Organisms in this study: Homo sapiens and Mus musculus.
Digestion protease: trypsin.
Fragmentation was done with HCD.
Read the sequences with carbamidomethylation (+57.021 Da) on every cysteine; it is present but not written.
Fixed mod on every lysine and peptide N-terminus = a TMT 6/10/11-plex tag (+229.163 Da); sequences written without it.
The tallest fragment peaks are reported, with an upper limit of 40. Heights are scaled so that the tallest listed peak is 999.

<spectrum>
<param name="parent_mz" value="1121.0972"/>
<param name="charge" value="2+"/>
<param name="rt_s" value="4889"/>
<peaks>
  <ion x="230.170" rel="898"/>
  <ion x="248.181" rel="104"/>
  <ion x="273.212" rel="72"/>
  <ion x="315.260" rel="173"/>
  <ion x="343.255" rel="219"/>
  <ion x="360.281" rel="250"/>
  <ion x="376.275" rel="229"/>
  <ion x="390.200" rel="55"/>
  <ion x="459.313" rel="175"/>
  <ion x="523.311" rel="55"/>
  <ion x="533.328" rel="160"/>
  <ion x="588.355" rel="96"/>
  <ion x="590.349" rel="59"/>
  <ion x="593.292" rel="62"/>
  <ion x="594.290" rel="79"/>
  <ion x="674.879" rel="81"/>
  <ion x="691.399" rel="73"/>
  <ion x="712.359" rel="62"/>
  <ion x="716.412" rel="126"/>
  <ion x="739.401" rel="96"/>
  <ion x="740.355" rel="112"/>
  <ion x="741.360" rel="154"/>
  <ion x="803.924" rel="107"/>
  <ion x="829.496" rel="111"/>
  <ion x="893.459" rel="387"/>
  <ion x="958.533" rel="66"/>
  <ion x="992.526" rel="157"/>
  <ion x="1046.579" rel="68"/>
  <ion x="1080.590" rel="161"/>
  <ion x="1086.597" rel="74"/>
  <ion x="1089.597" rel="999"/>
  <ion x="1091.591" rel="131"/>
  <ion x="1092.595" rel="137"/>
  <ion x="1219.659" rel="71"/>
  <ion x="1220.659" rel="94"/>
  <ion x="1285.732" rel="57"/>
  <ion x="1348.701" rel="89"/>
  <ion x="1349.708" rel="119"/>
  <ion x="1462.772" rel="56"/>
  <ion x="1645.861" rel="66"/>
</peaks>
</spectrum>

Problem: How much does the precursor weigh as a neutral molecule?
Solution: 2240.180 Da, calculated as (m/z − 1.00728) × 2.

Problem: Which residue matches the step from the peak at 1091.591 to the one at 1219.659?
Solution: The peaks are 128.068 apart, matching glutamine (Q) with residue mass 128.059.

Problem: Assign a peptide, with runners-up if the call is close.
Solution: LW(kyn)GTSDVVQEIQEM(ox)K [90%]

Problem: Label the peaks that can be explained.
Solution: tag ion (230.170); a1 (315.260); b1 (343.255); y1 (376.275); y2-64 (459.313); y2 (523.311); b2 (533.328); y3-64 (588.355); b3 (590.349); y9(2+) (674.879); b4 (691.399); y4-64 (716.412); y5-64 (829.496); b6 (893.459); b7 (992.526); y7-64 (1086.597); b8 (1091.591); b8 iso1 (1092.595); b9 (1219.659); b9 iso1 (1220.659); b10 (1348.701); b10 iso1 (1349.708)

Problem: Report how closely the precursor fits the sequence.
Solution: Computed m/z 1121.0955, giving +1.5 ppm error.

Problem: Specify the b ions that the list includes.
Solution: b1, b2, b3, b4, b6, b7, b8, b9 and b10.

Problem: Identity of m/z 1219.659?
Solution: m/z 1219.659 = b9; the first 9 residues (LWGTSDVVQ), charge 1+.

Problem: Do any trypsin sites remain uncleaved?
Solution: Count: 0.